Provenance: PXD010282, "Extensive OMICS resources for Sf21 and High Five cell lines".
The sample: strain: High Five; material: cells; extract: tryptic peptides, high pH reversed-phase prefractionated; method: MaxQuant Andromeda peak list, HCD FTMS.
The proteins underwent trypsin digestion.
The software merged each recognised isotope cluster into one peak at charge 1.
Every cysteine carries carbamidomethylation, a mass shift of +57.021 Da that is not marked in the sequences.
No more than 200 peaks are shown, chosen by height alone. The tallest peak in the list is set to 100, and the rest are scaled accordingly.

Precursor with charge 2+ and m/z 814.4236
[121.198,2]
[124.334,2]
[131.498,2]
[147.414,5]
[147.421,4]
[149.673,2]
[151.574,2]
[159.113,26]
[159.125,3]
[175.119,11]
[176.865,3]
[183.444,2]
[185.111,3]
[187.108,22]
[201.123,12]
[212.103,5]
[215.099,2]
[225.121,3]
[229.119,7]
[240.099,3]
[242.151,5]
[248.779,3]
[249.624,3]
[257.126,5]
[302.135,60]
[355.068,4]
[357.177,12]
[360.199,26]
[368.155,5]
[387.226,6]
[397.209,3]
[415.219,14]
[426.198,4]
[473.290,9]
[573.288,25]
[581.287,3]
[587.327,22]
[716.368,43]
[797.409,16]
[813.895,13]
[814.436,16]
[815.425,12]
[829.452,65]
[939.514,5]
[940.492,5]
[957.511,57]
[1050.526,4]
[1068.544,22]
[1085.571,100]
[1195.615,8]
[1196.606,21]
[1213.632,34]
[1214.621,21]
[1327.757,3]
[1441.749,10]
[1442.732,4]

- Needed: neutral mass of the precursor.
  Take the m/z, subtract 1.00728, multiply what remains by 2, and you get 1626.833 Da.

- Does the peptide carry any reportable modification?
  No.

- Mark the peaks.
  y1 +R = 175.119, y3 +NA = 360.199, y5 +NI = 587.327, y6 +E = 716.368, y7 +L = 829.452, y8 +Q = 957.511, y9 +Q = 1085.571, y10 +Q = 1213.632, y12 +DL = 1441.749, b2 +SV = 187.108, b3 +D = 302.135, b4 +L = 415.219, y8-NH3 = 940.492, y9-NH3 = 1068.544, y10-H2O = 1195.615, y10-NH3 = 1196.606, b4-H2O = 397.209, a2 = 159.113, a4 = 387.226, int. DL-CO = 201.123, int. DL = 229.119, int. LQ = 242.151, int. QQ = 257.126, int. DLQ = 357.177

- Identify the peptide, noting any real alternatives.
  SVDLQQQLENINAR (prob. 0.99)

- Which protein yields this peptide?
  Trafficking kinesin-binding protein milt isoform X1 (LOC113504494, A0A7E5WPG7, Trichoplusia ni), residues 328 to 341.

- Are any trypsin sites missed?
  Count: 0.

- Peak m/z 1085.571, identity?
  The signal at m/z 1085.571 is annotated y9: the last 9 residues (QQLENINAR), charge 1+.